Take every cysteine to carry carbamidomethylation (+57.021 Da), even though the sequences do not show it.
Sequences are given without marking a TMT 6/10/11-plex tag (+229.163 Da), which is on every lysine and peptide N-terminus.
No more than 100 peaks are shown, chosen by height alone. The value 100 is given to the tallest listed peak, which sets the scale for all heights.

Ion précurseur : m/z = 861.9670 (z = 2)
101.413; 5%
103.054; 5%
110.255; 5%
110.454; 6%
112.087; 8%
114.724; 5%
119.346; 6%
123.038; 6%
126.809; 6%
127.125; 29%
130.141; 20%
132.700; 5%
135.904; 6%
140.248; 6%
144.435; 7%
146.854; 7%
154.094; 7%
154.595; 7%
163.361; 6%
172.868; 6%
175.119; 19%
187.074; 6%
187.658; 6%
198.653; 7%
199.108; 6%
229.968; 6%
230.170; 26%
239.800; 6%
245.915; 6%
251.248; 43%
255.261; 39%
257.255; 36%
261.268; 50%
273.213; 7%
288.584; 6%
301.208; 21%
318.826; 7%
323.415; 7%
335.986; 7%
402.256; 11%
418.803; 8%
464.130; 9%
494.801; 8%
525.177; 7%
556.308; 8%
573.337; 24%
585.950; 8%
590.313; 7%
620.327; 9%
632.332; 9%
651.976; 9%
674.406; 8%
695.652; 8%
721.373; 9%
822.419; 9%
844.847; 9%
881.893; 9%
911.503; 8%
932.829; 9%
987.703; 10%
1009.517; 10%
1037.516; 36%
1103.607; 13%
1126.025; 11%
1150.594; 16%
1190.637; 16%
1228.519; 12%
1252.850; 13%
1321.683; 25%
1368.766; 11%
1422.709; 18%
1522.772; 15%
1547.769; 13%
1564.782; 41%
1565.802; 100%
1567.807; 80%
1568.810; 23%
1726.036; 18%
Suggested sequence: ATMSTTSQLPTISR, probability 99%
Monoisotopic mass: 1721.9185 Da | Mass error: +0.6 ppm | Explained intensity: 30% | Cleavages seen: 9 of 13 | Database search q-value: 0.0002 | Protein: Uncharacterized protein (MGAL_10B019241, A0A8B6D784) | Location: 268-281 | Observed mass: 1721.919 Da | Residues whose order the peaks leave open: S7-Q8, P10-S13
Fragment assignments:
- b8, 1037.516
- reporter ion, 127.125
- cleaved tag, 230.170
- y12, 1321.683
- y5, 573.337
- b1, 301.208
- reporter ion, 130.141
- y1, 175.119
- y13, 1422.709
- b9, 1150.594
- y11, 1190.637
- y10, 1103.607
- b2, 402.256
- a8, 1009.517
- b6, 822.419
- b4, 620.327
- b5, 721.373
- y5-NH3, 556.308
- Imm-R-NH3, 112.087
- a1, 273.213

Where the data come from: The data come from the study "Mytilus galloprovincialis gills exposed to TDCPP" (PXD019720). The sample was obtained from Mytilus galloprovincialis. Conditions of this sample: run type: fraction series; material: gills; mixed conditions: control, solvent control (acetone) and TDCPP 10 µg/L at 7 and 28 days; extract: high pH reversed-phase peptide fraction; fraction: fraction 7. Proteolytic enzyme: trypsin. For these measurements the instrument was LTQ Orbitrap Elite.